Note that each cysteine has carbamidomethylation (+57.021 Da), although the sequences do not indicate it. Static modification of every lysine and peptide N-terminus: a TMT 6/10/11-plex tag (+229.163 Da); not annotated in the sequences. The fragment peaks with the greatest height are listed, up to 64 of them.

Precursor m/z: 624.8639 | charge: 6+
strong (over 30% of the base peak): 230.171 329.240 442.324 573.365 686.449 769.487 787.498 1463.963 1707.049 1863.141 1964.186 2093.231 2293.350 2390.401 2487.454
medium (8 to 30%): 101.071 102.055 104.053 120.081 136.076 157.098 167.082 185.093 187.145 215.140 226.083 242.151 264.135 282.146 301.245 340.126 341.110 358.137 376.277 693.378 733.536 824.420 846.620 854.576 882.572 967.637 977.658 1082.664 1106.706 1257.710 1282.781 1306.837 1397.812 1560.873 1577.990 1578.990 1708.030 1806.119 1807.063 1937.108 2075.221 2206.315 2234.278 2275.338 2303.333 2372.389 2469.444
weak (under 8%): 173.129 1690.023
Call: VLMLTLQNDPPSLETGVQDKEMLKK
Estimated confidence: 0.99
Mods: only the fixed ones | Molecular formula: C155[13C]16H291N35[15N]4O48S2 | Calculated monoisotopic mass: 3743.1388 Da | Precursor mass error: +0.2 ppm | Observed mass: 3743.140 Da | Order not fixed by the main ion series: L6-D9
Explained peaks: 101.071 = imm(Q); 102.055 = imm(E); 104.053 = imm(M); 157.098 = int GV; 167.082 = int PS-H2O; 185.093 = int PS; 187.145 = int LT-CO; 215.140 = int LT; 230.171 = intact tag; 242.151 = int LQ; 264.135 = int PPS-H2O; 282.146 = int PPS; 301.245 = a1; 329.240 = b1; 358.137 = int QND; 376.277 = y1; 442.324 = b2; 573.365 = b3; 686.449 = b4; 733.536 = y2; 769.487 = b5-H2O; 787.498 = b5; 846.620 = y3; 882.572 = b6-H2O; 977.658 = y4; 1106.706 = y5; 1257.710 = b9; 1463.963 = y6; 1578.990 = y7; 1690.023 = y8-NH3; 1707.049 = y8; 1806.119 = y9; 1863.141 = y10; 1964.186 = y11; 2075.221 = y12-H2O; 2093.231 = y12; 2206.315 = y13; 2275.338 = y14-H2O; 2293.350 = y14; 2372.389 = y15-H2O; 2390.401 = y15; 2469.444 = y16-H2O; 2487.454 = y16

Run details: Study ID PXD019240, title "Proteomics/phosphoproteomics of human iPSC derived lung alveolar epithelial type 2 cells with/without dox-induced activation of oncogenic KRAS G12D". The sample is from Homo sapiens. Recorded for this sample: strain: iPSC line with NKX2-1 GFP and SFTPC tdTomato reporters; material: iPSC-derived alveolar epithelial type 2 cells; genotype: doxycycline-inducible KRAS G12D in AAVS1; extract: whole proteome; tmt mix: doxycycline vs vehicle. Peptides were produced with trypsin as the protease. Acquired on Q Exactive HF-X. Fragment peaks have been charge-reduced to 1+ wherever their charge could be determined.